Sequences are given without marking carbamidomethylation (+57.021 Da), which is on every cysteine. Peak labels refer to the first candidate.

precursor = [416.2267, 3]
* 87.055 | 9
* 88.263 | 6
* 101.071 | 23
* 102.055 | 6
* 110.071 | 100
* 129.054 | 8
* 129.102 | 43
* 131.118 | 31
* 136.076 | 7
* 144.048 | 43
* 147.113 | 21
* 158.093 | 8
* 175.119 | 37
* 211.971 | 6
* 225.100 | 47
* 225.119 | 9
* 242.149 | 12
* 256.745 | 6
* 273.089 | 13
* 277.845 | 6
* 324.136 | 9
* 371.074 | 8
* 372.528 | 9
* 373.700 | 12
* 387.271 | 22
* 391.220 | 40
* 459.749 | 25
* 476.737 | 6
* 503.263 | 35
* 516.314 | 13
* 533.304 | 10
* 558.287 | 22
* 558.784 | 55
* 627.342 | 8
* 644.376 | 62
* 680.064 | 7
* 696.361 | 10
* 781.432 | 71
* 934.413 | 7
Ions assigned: 175.119 = y1 +R, 387.271 = y3 +VL, 516.314 = y4 +E, 644.376 = y5 +Q, 781.432 = y6 +H, 391.220 = y6^2, 459.749 = y7^2 +H, 503.263 = y8^2 +S, 242.149 = b2 +IQ, 158.093 = y1-NH3, 627.342 = y5-NH3, 558.287 = y9-H2O^2, 558.784 = y9-NH3^2, 225.100 = internal SH, 101.071 = imm(Q), 102.055 = imm(E), 110.071 = imm(H)
Best match: IQSHHQEVLR
Confidence: 99%
Modifications: none | Chemical formula: C53H87N19O16 | Monoisotopic mass: 1245.6578 Da | Mass error: +0.4 ppm | Matched intensity: 67% | Neutral mass: 1245.658 Da | Cleavage: one end was not made by the enzyme | Residues whose order the peaks leave open: I1-Q2, V8-L9

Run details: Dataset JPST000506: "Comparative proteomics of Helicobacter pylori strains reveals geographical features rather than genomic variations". Proteolysis was carried out with trypsin.